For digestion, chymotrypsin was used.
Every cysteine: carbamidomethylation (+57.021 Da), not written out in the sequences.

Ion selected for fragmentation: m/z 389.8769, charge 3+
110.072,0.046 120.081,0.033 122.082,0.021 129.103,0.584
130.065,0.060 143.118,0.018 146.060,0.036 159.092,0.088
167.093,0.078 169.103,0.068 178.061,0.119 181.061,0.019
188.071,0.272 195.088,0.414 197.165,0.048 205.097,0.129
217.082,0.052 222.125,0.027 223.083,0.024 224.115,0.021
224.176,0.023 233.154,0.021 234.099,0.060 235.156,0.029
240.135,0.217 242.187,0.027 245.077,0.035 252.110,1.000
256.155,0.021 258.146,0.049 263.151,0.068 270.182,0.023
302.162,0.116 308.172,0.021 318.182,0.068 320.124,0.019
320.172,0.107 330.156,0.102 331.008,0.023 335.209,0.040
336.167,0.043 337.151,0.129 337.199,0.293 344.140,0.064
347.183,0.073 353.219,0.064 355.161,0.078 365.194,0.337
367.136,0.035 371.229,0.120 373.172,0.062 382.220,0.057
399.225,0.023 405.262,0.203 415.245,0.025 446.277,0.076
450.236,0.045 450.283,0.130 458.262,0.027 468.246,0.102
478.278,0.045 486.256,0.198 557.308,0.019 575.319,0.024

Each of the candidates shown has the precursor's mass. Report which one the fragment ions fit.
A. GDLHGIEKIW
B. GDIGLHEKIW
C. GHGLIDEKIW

C, that is, GHGLIDEKIW. How many b and y ions match? 4 for A, 4 for B and 8 for C.

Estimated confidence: 99%
Interpreted peaks: 205.097 [y1]; 318.182 [y2]; 446.277 [y3]; 575.319 [y4]; 195.088 [b2]; 252.110 [b3]; 365.194 [b4]; 478.278 [b5]; 557.308 [y4-18]; 234.099 [b3-18]; 347.183 [b4-18]; 167.093 [a2]; 224.115 [a3]; 337.199 [a4]; 450.283 [a5]; 308.172 [int(HGL)]; 353.219 [int(EKI-18)]; 355.161 [int(DEK-18)]; 371.229 [int(EKI)]; 373.172 [int(DEK)]; 399.225 [int(GLID)]; 486.256 [int(IDEK)]; 110.072 [imm H]; 159.092 [imm W]